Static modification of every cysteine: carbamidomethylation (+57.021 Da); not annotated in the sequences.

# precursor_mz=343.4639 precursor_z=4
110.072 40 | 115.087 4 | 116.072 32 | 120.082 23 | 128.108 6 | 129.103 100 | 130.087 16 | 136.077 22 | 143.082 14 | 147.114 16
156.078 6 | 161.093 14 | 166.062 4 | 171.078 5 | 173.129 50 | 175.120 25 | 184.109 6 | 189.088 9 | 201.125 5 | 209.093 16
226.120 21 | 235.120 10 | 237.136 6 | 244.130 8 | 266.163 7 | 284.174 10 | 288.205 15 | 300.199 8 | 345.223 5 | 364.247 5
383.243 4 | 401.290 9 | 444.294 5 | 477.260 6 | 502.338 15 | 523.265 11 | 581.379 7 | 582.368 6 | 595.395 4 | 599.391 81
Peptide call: SINKPHVLVVHK
ID confidence: 90%
PTMs: none; Molecular formula: C63H107N19O15; Mass error: +5.2 ppm; Share of listed intensity explained: 39%; Bond coverage: 5 of 11; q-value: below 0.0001; Source protein: Isocitrate dehydrogenase [NAD] subunit 2, mitochondrial (IDH2, A0A1D8PGS5); Residues: 194-205; Protein's organism: Candida albicans; Observed mass: 1369.826 Da; Stretches of unproven order: S1-I2, N3-V7, L8-V9
Peak labels: {"y1-H2O": 129.10, "a2": 173.13, "immonium H": 110.07, "y1": 147.11, "y1-NH3": 130.09, "y2": 284.17, "y2-H2O": 266.16, "internal NKPH": 477.26, "b2": 201.13, "y5": 595.40, "y3": 383.24}

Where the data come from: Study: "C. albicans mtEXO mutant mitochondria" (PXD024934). Source organism: Candida albicans. Experimental condition: material: isolated mitochondria; extract: FASP trypsin digest. For digestion, trypsin was used. MS2 spectra: HCD, acquired on LTQ Orbitrap Elite.